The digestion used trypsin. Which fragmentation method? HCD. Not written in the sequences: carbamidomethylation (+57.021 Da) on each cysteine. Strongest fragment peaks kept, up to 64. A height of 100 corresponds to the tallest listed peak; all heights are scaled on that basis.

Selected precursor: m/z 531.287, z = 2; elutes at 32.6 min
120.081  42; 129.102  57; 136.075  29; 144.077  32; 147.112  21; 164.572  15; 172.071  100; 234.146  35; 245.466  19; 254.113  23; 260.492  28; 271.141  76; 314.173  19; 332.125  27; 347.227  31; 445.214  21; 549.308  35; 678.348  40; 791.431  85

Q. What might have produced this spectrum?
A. NGVLEAMISK
Assignment confidence: 99%

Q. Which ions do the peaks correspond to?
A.
m/z 129.102: y1-H2O
m/z 144.077: a2
m/z 147.112: y1
m/z 172.071: b2
m/z 234.146: y2
m/z 254.113: b3-NH3
m/z 271.141: b3
m/z 314.173: int LEA
m/z 332.125: int EAM
m/z 347.227: y3
m/z 445.214: int LEAM
m/z 549.308: y5
m/z 678.348: y6
m/z 791.431: y7

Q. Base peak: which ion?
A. m/z 172.071 corresponds to b2, i.e. the first 2 residues (NG), charge 1+.

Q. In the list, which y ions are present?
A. y1, y2, y3, y5, y6 and y7.

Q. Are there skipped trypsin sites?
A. None.